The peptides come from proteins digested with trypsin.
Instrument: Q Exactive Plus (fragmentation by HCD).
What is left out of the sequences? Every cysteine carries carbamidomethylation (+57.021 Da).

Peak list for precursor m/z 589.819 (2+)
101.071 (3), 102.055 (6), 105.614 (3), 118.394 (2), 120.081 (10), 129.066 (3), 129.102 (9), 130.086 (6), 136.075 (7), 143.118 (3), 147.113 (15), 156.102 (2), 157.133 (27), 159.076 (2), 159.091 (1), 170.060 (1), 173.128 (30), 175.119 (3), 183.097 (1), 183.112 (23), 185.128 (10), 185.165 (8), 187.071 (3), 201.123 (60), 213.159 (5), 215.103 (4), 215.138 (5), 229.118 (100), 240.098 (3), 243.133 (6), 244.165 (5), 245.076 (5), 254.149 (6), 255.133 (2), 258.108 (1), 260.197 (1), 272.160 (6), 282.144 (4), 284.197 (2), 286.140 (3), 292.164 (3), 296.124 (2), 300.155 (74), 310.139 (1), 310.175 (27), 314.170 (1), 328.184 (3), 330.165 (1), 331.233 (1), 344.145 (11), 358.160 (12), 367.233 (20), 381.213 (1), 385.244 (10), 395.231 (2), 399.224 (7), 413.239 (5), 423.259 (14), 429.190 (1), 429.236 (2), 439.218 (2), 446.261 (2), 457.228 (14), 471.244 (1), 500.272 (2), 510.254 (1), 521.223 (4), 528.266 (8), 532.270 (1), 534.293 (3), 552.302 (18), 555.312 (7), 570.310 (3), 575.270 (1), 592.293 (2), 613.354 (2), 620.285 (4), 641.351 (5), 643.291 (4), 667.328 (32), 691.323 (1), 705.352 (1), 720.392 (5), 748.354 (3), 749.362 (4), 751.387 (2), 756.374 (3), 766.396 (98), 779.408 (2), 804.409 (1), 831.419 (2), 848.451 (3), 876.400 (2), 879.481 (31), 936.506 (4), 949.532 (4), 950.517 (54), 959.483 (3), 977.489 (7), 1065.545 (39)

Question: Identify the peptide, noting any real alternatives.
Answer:
1. LDAIVDELYK (99%)

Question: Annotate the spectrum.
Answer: b2 229.118; y6 766.396; b3 300.155; a2 201.123; y8 950.517; y9 1065.545; y5 667.328; y7 879.481; internal AI-CO 157.133; y2 310.175; y4 552.302; y1 147.113; internal IVDE 457.228; y3 423.259; internal DEL 358.160; internal VDE 344.145; a4 385.244; internal AI 185.128; y1-H2O 129.102; internal IV-CO 185.165; internal DAIV 399.224; immonium Y 136.075; a3 272.160; internal EL 243.133; y1-NH3 130.086; immonium E 102.055; internal DE 245.076; b4 413.239; internal IV 213.159; internal EL-CO 215.138; b3-H2O 282.144; internal DELY 521.223; internal VD 215.103; y2-H2O 292.164; internal DA 187.071; b7 756.374; y4-H2O 534.293; internal IVD 328.184; internal DA-CO 159.076; b4-H2O 395.231; internal AIV 284.197

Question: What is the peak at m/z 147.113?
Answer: m/z 147.113 is identified as y1, representing the last residue (K), charge 1+.

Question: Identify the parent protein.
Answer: Beta-glucuronidase C-terminal domain-containing protein (AXG93_154s2040, A0A176VIG2), residues 225 to 234.